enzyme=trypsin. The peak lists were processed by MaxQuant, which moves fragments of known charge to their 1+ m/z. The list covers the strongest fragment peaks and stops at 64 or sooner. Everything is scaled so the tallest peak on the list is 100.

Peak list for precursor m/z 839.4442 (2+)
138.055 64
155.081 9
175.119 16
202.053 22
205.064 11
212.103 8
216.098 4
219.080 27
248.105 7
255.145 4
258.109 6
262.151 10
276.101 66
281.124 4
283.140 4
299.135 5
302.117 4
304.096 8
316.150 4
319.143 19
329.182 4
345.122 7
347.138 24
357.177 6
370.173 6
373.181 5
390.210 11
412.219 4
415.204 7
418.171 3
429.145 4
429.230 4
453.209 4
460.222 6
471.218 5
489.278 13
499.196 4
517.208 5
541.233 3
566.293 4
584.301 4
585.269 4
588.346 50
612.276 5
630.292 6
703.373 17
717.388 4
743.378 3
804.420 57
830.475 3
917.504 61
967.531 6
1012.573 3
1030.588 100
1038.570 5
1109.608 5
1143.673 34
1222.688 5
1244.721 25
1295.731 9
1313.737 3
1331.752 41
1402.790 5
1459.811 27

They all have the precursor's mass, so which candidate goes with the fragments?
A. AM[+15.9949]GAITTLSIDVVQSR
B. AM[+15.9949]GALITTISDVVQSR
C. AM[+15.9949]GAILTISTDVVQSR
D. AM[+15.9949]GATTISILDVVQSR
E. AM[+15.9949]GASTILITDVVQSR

Option: E; peptide: AM[+15.9949]GASTILITDVVQSR. Match counts for b and y ions: 13 for A, 13 for B, 14 for C, 12 for D and 17 for E.

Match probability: 0.99
Annotated peaks: b2-CH4SO (155.08); y1 (175.12); internal-M[+15.9949]G (205.06); b3-CH4SO (212.10); internal-QS (216.10); b2 (219.08); a3 (248.11); y2 (262.15); b3 (276.10); b4-CH4SO (283.14); internal-TDV (316.15); a4 (319.14); b4 (347.14); b5-CH4SO (370.17); y3-NH3 (373.18); y3 (390.21); b6-CH4SO (471.22); y4 (489.28); b6-H2O (517.21); b7-CH4SO (584.30); y5 (588.35); b7-H2O (630.29); y6 (703.37); b8-H2O (743.38); y7 (804.42); y8 (917.50); y9-H2O (1012.57); y9 (1030.59); y10 (1143.67); y11 (1244.72); y12-H2O (1313.74); y12 (1331.75); y13 (1402.79); y14 (1459.81)